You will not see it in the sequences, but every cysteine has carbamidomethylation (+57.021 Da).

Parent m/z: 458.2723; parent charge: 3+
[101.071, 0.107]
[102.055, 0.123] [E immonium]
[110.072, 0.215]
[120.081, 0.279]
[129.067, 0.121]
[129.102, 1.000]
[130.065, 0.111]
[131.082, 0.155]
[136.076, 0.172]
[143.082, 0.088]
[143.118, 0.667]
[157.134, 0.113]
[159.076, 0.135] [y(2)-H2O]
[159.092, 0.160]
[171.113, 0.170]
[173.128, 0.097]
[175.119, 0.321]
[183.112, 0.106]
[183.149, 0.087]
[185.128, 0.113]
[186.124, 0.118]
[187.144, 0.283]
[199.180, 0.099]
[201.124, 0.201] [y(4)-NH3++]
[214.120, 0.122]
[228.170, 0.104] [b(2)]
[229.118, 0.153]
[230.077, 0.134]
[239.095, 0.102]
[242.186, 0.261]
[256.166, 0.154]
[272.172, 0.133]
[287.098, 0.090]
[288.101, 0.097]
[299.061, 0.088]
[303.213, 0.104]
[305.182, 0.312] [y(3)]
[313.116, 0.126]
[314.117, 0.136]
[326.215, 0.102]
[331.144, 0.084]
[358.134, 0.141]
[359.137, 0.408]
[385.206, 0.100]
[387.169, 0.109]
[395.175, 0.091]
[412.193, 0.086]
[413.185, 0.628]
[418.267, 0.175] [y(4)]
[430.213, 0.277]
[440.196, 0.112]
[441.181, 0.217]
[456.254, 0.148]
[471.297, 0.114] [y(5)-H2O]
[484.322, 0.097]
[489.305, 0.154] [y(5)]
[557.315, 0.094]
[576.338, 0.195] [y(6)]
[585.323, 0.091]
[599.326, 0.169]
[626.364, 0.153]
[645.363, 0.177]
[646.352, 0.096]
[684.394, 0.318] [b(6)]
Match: VKVELDISAIKAS [90%]
Mods: none | Formula: C61H109N15O20 | Precursor error: -1.6 ppm | Share of listed intensity explained: 16% | Protein: Lipid/polyisoprenoid-binding YceI-like domain-containing protein (FRAAL1996, Q0RP88) | Protein's organism: Frankia alni | Measured neutral mass: 1371.795 Da | Order taken from the database: V1-K2, V3-D6, K11-S13

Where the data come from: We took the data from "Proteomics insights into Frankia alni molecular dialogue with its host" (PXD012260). The sample is from Frankia alni ACN14a. The sample: strain: ACN14a. Proteolysis was carried out with trypsin. MS/MS acquired on Q Exactive.